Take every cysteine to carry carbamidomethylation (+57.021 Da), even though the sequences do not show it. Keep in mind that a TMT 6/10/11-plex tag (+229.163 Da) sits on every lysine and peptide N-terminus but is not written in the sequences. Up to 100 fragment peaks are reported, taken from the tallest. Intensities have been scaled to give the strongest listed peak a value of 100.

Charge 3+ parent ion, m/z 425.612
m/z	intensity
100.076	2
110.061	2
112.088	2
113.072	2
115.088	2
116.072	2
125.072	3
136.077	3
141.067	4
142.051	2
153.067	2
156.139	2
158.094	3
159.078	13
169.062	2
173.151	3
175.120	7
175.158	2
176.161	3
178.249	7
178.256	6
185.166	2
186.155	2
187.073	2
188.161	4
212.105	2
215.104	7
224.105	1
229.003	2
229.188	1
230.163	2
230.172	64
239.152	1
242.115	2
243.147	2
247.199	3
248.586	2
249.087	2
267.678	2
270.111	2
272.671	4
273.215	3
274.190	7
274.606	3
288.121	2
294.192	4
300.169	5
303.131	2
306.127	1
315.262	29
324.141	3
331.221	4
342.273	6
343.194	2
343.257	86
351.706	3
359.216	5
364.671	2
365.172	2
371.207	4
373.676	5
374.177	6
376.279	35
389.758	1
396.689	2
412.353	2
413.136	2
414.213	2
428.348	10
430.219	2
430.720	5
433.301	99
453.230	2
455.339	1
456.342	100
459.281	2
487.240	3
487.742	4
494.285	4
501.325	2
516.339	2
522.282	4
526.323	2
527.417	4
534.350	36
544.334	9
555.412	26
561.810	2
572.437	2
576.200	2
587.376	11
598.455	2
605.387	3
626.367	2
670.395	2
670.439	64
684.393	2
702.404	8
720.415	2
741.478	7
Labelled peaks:
376.279: y(1) +K
433.301: y(2) +G
534.350: y(3) +T
267.678: y(3) 2+
605.387: y(4) +A
720.415: y(5) +N[Deamidated]
343.257: b(1) +I
456.342: b(2) +L
555.412: b(3) +V
670.439: b(4) +N[Deamidated]
741.478: b(5) +A
516.339: y(3)-H2O
587.376: y(4)-H2O
294.192: y(4)-H2O 2+
702.404: y(5)-H2O
351.706: y(5)-H2O 2+
315.262: a(1)
428.348: a(2)
527.417: a(3)
141.067: internal-TG-H2O
159.078: internal-TG
187.073: internal-N[Deamidated]A
215.104: internal-VN[Deamidated]
270.111: internal-N[Deamidated]AT-H2O
288.121: internal-N[Deamidated]AT
230.172: cleaved tag
Candidate: ILVN[Deamidated]ATGK (prob. 0.99)
PTMs: deamidation on N4
Matched intensity: 75%
Bonds covered: 7 of 7
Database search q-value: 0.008
Taxon: Desulfitobacterium hafniense
Neutral mass: 1273.814 Da

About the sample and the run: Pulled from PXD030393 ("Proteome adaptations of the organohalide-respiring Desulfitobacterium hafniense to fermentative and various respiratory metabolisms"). In terms of species, the sample is from Desulfitobacterium hafniense DCB-2. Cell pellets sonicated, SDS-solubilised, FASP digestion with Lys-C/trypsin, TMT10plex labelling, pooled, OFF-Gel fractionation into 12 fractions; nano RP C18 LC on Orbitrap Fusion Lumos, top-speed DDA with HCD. Experimental condition: strain: DCB-2; material: cells; extract: OFF-Gel peptide fraction; fraction: 08. The protein sample was treated with trypsin for digestion. Fragment spectra were generated by HCD and measured on Orbitrap Fusion Lumos.